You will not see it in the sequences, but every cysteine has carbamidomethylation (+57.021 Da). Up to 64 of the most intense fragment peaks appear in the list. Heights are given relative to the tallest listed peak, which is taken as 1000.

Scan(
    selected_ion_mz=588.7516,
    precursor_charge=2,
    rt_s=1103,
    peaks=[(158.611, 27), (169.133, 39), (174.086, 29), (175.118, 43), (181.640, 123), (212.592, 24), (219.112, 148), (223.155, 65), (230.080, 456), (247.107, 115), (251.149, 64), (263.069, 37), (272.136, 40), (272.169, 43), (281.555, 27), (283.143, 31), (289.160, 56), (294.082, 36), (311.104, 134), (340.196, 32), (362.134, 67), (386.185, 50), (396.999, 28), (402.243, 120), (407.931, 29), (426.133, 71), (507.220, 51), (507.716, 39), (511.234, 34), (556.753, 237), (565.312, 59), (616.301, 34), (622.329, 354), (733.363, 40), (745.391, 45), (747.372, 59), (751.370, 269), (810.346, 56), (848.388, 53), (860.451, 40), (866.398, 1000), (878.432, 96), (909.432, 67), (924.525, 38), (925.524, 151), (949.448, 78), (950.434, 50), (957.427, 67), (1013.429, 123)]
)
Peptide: YM(+15.99)DEGYINR (0.99)
Elemental formula: C50H73N13O18S
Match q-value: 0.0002
Source protein: Mannan polymerase I complex VAN1 subunit (VAN1, P23642)
Location: 279-287
Taxon: Saccharomyces cerevisiae
Neutral mass: 1175.489 Da
Residues the ladder does not order: none
Fragment matches: y1 175.12, b2-CH4SO 247.11, int(M(+15.99)D) 263.07, y2-NH3 272.14, y2 289.16, b2 311.10, b3-CH4SO 362.13, y3 402.24, b3 426.13, y8++ 507.22, precursor-CH4SO++ 556.75, y4 565.31, y5 622.33, y6-H2O 733.36, y6 751.37, y7-H2O 848.39, y7 866.40, y8 1013.43

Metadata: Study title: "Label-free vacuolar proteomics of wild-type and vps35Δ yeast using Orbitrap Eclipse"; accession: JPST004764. Species of origin: Saccharomyces cerevisiae. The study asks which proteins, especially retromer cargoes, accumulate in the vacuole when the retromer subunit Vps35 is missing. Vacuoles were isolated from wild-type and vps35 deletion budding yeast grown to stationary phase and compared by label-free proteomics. Recorded for this sample: strain: BY4741; material: isolated vacuoles; genotype: wild type; time: stationary phase. Proteins were digested with trypsin. The mass spectrometer used was Orbitrap Eclipse, with HCD as the fragmentation method.